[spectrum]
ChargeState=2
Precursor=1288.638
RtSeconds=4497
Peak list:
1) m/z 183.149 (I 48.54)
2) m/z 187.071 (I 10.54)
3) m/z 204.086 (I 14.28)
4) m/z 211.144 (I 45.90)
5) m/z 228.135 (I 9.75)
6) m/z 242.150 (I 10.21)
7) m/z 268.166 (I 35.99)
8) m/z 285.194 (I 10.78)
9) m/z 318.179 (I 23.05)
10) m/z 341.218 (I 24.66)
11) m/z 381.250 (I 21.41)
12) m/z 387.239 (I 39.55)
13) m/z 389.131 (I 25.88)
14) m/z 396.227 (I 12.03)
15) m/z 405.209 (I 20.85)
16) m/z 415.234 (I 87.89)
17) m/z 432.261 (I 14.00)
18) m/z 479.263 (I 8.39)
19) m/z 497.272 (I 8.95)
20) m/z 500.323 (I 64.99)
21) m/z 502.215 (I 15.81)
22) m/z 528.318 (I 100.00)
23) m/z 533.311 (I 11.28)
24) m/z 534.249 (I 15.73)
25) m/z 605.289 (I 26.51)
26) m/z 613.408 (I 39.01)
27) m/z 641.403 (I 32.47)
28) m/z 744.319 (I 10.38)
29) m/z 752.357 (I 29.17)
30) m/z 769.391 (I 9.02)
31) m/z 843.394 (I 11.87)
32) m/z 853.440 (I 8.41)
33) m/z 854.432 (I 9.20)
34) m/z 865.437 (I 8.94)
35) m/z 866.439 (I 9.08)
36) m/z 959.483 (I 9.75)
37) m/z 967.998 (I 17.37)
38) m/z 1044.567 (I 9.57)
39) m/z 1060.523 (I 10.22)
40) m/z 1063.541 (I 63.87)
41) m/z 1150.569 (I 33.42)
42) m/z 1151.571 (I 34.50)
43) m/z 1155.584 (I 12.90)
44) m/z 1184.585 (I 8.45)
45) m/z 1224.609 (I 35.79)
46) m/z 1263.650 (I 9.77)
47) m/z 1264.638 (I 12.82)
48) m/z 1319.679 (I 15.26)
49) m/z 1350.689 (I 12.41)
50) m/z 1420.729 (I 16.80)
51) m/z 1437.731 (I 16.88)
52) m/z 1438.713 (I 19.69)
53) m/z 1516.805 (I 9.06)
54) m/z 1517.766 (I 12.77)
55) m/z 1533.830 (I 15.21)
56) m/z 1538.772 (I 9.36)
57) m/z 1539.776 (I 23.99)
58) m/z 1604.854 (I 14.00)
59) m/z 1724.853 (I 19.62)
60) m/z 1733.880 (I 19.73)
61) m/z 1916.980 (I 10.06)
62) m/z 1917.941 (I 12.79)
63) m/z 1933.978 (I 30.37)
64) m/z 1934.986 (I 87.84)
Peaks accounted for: {"432.26": "y3 +WVK", "533.31": "y4 +T", "1044.57": "y8", "1319.68": "y10 +FQ", "1420.73": "y11 +T", "1533.83": "y12 +L", "1604.85": "y13 +A", "1733.88": "y14 +E", "187.07": "b2 +DA", "389.13": "b4 +SD", "502.22": "b5 +L", "744.32": "b7 +QN", "843.39": "b8 +V", "415.23": "y3-NH3", "1155.58": "y9-NH3", "1516.81": "y12-NH3"}
Suggested sequence: DASDLQNVEALTFQHNFLTWVK (90%)
Modifications: none
Formula: C117H174N30O36
Theoretical neutral mass: 2575.2707 Da
Cleavages seen: 12 of 21
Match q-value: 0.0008
Organism: Zalophus californianus
Neutral mass: 2575.261 Da

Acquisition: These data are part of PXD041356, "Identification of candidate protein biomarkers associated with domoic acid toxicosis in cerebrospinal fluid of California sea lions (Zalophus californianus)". organism=Zalophus californianus. Conditions of this sample: material: cerebrospinal fluid; setting: stranded animals in rehabilitation, collected post-mortem. The protease used was trypsin. The instrument in this experiment was Orbitrap Fusion Lumos.